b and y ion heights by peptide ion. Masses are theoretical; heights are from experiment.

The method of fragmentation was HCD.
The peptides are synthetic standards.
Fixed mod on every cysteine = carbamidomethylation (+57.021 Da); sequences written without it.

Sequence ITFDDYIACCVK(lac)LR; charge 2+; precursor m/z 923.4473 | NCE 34
175.119	100	y1
215.139	34	b2
288.203	18	y2
477.234	33	b4
1369.660	26	y10
1484.687	19	y11

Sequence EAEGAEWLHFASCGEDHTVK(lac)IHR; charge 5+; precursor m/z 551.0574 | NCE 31
175.119	100	y1
201.087	27	b2
209.131	1	y4 3+
242.154	10	y5 3+
312.178	22	y2
313.193	13	y4 2+
321.523	5	y7 3+
359.865	2	y8 3+
413.251	2	y6 2+
421.886	4	y10 3+
425.262	6	y3
481.780	4	y7 2+
539.294	14	y8 2+
576.942	6	y14 3+
587.231	1	b6
625.378	5	y4
632.326	77	y10 2+
660.323	2	y16 3+
664.799	1	b12 2+
724.446	18	y5
765.364	1	y18 3+
773.325	2	b14 2+
825.494	6	y6

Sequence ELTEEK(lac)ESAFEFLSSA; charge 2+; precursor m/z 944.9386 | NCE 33
177.087	93	y2
243.134	29	b2
264.119	67	y3
344.182	15	b3
377.203	11	y4
473.224	18	b4
509.732	7	b8 2+
524.271	8	y5
545.251	9	b9 2+
602.267	31	b5
618.785	8	b10 2+
683.306	7	b11 2+
802.383	54	b6
931.425	56	b7
1018.458	39	b8
1089.495	100	b9
1236.563	53	b10
1365.606	60	b11
1512.674	5	b12

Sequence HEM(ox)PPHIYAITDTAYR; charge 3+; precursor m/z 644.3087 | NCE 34
175.119	13	y1
207.576	1	b3 2+
267.109	13	b2
338.182	2	y2
373.158	100	b6 2+
409.219	2	y3
414.144	10	b3
429.700	27	b7 2+
510.267	37	y4
511.197	4	b4
511.232	17	b8 2+
546.750	19	b9 2+
603.292	3	b10 2+
608.250	7	b5
625.294	11	y5
662.338	3	y11 2+
710.865	2	y12 2+
711.330	1	b12 2+
726.342	39	y6
745.309	31	b6
759.391	19	y13 2+
832.909	4	y14 2+
839.426	33	y7
858.393	3	b7
897.430	3	y15 2+
910.463	55	y8
1073.526	96	y9
1092.493	1	b9
1186.610	23	y10
1323.669	5	y11
1420.722	5	y12
1517.775	1	y13

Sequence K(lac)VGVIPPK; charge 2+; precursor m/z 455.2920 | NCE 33
147.113	100	y1
244.166	8	y2
341.218	9	y3
357.213	19	b3
454.302	43	y4
610.392	20	y6

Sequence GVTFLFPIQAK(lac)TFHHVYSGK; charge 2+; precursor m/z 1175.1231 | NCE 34
147.113	28	y1
157.097	16	b2
258.145	52	b3
291.166	15	y3
405.213	32	b4
454.230	36	y4
518.297	21	b5
553.298	15	y5
690.357	36	y6
827.416	39	y7
842.944	18	y14 2+
974.484	22	y8
1075.532	23	y9
1275.648	18	y10
1346.685	27	y11
1684.881	100	y14

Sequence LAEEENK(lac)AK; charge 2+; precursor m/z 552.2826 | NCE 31
147.113	44	y1
185.128	100	b2
218.150	17	y2
314.171	15	b3
331.179	6	y5 2+
418.266	15	y3
443.214	9	b4
443.711	2	b7 2+
460.222	6	y7 2+
479.230	1	b8 2+
495.741	3	y8 2+
532.309	30	y4
572.256	3	b5
661.352	34	y5
686.299	1	b6
790.394	51	y6
886.415	1	b7
919.437	87	y7
957.452	2	b8
990.474	49	y8

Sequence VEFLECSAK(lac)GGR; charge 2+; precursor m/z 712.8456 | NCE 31
175.119	12	y1
229.118	100	b2
232.140	7	y2
289.162	26	y3
376.187	38	b3
489.271	17	b4
489.278	17	y4
560.315	17	y5
618.313	3	b5
625.790	1	b11 2+
647.347	36	y6
778.344	1	b6
807.378	1	y7
936.413	1	b8
936.420	1	y8
1136.529	1	b9
1193.551	1	b10
1196.573	1	y10

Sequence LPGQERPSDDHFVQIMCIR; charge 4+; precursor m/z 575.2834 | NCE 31
175.119	72	y1
211.144	11	b2
224.620	6	y3 2+
288.203	13	y2
290.141	8	y4 2+
341.188	4	b6 2+
410.712	3	y6 2+
411.527	4	b11 3+
448.234	12	y3
460.246	12	y7 2+
460.549	10	b12 3+
493.572	1	b13 3+
525.267	5	b5
536.258	10	b14 3+
548.257	8	b10 2+
579.274	53	y4
616.786	48	b11 2+
659.823	19	y10 2+
677.656	5	y16 3+
690.321	10	b12 2+
692.358	78	y5
696.663	14	y17 3+
708.672	8	b18 3+
729.014	67	y18 3+
803.884	16	b14 2+
820.417	100	y6
887.430	11	y14 2+
919.485	55	y7
925.946	11	b16 2+
980.480	4	b9
1044.491	3	y17 2+
1066.554	19	y8
1203.613	2	y9

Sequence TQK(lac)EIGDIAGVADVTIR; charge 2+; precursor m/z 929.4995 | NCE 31
175.119	21	y1
230.114	23	b2
288.203	8	y2
389.251	15	y3
430.230	100	b3
488.319	22	y4
559.272	41	b4
603.346	9	y5
628.330	3	b12 2+
672.356	5	b5
674.383	24	y6
714.888	1	y14 2+
729.378	1	b6
773.452	5	y7
814.946	2	y15 2+
830.473	34	y8
844.405	5	b7
901.510	48	y9
957.489	1	b8
1014.594	35	y10
1028.526	2	b9
1085.547	3	b10
1129.621	17	y11
1184.616	2	b11
1186.643	71	y12
1299.727	39	y13
1428.769	22	y14
1628.885	11	y15

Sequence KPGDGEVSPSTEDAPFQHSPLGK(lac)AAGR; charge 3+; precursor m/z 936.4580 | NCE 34
175.119	73	y1
226.155	12	b2
303.178	26	y3
374.215	15	y4
398.203	11	b4
421.248	11	y8 2+
631.352	11	y6
683.336	15	b7
719.383	24	y13 2+
754.902	26	y14 2+
770.368	37	b8
841.489	100	y8
928.521	56	y9
1065.580	39	y10
1184.543	11	b12
1299.570	26	b13
1370.607	31	b14
1437.760	18	y13

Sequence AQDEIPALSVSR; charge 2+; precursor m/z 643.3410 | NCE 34
175.119	3	y1
200.103	15	b2
262.151	1	y2
315.130	11	b3
361.219	1	y3
365.216	2	y7 2+
444.173	11	b4
448.251	4	y4
557.257	1	b5
561.336	2	y5
632.373	3	y6
725.346	1	b7
729.425	100	y7
842.509	11	y8
971.552	8	y9
1086.579	29	y10

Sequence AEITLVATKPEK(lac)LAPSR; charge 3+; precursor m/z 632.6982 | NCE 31
175.119	46	y1
201.087	93	b2
314.171	18	b3
359.204	16	y3
415.219	13	b4
430.241	11	y4
436.745	3	y7 2+
485.272	29	y8 2+
528.303	15	b5
543.325	24	y5
549.319	8	y9 2+
599.843	24	y10 2+
627.371	1	b6
635.362	38	y11 2+
684.896	46	y12 2+
733.927	4	b13 2+
741.438	28	y13 2+
743.441	12	y6
769.445	3	b14 2+
791.962	44	y14 2+
848.504	14	y15 2+
872.484	5	y7
969.536	100	y8
1097.631	15	y9
1198.679	4	y10
1269.716	3	y11

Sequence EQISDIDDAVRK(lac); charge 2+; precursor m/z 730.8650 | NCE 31
219.134	8	y1
258.108	85	b2
371.193	16	b3
375.235	24	y2
388.201	1	y6 2+
444.743	1	y7 2+
458.225	1	b4
474.303	13	y3
502.256	3	y8 2+
545.341	27	y4
545.772	1	y9 2+
573.251	3	b5
660.367	30	y5
775.394	59	y6
888.479	47	y7
916.389	1	b8
1003.505	46	y8
1090.537	100	y9
1203.622	53	y10
1242.596	1	b11
1331.680	1	y11